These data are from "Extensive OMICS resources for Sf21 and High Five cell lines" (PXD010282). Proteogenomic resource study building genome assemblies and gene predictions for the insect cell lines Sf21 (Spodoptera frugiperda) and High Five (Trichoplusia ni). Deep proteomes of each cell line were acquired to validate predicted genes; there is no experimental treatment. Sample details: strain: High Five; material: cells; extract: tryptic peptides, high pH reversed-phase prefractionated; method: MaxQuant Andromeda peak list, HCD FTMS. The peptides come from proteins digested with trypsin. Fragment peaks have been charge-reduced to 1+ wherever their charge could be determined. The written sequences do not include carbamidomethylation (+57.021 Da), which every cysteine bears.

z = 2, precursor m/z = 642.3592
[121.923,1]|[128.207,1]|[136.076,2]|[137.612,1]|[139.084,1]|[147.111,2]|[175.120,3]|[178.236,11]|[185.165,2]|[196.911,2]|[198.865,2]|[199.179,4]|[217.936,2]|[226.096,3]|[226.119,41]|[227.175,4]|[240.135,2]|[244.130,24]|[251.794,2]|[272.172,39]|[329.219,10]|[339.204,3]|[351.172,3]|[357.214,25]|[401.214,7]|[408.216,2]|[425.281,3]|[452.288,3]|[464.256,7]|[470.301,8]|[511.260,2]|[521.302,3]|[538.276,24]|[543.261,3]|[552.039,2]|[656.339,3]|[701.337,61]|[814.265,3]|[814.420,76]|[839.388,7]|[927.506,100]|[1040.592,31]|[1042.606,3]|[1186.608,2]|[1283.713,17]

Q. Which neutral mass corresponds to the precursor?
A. From (m/z − 1.00728) × 2 we get 1282.704 Da.

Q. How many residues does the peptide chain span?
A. Peptide length = 11 residues.

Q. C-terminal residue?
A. Arginine, i.e. R.

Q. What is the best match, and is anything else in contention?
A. GSVILIYHEPR
Reliability: 99%

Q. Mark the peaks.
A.
- y7, 927.51
- y6, 814.42
- y5, 701.34
- b3-H2O, 226.12
- y2, 272.17
- y8, 1040.59
- b4, 357.21
- b3, 244.13
- y4, 538.28
- prec, 1283.71
- a4, 329.22
- b5, 470.30
- y3, 401.21
- y7++, 464.26
- int(IL), 227.18
- int(IL-CO), 199.18
- b5-H2O, 452.29
- int(IYHE), 543.26
- y1, 175.12
- b4-H2O, 339.20
- y5++, 351.17
- immonium Y, 136.08